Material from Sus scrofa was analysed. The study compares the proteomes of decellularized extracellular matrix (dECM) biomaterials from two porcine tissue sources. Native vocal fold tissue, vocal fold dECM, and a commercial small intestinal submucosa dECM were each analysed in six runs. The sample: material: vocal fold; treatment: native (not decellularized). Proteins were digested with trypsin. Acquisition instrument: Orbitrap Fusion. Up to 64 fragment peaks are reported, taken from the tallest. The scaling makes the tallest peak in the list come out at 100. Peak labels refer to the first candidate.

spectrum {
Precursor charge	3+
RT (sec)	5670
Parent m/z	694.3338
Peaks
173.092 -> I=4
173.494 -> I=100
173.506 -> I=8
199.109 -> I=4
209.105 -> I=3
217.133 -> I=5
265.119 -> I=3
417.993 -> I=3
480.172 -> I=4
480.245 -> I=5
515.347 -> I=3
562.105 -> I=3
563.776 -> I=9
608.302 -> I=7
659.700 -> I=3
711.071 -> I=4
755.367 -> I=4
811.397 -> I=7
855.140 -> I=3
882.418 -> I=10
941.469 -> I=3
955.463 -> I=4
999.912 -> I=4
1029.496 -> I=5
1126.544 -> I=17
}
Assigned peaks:
y7	811.397
y8 +A	882.418
y9 +F	1029.496
y10 +P	1126.544
y10^2	563.776
b9	955.463
a2	173.092
int(PTPSP)	480.245
int(PTPSPQ)	608.302
Candidates, best first:
1. AEPTPSPQFPFADTAETFK (weak)